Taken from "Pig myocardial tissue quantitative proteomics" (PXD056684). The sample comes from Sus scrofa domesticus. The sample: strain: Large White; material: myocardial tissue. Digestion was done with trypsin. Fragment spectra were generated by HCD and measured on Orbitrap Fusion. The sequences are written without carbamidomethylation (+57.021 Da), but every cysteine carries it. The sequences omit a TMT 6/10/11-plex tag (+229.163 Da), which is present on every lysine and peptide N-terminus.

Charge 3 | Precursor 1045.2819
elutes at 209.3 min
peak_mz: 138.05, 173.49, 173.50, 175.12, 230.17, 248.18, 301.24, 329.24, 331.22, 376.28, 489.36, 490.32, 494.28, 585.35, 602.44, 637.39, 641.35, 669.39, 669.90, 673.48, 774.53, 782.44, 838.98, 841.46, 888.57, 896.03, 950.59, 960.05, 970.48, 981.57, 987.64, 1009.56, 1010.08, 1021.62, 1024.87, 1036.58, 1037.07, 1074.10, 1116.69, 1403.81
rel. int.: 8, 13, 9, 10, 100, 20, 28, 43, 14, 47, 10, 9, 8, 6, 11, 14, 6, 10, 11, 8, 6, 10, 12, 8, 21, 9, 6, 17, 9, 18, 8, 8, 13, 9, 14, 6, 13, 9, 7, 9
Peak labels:
376.28 y1 +K
489.36 y2 +L
602.44 y3 +L
673.48 y4 +A
774.53 y5 +T
888.57 y7 +GG
987.64 y8 +V
1116.69 y9 +E
329.24 b1 +V
585.35 b7^2+
669.39 b9^2+ +PA
782.44 b11^2+ +PE
838.98 b12^2+ +L
960.05 b14^2+ +LE
1074.10 b16^2+ +VE
301.24 a1
841.46 int PGEAEK
230.17 whole tag
669.90 b9^2+ iso1
Proposed peptides:
#1 VPGEAEKPAPELLEVEVGGTALLK - very high
Formula: C134[13C]12H244N29[15N]3O42
Intensity explained: 63%
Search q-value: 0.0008
Observed mass: 3132.824 Da
Order taken from the database: P2-K7, P8-A9, P10-E11, L13-E14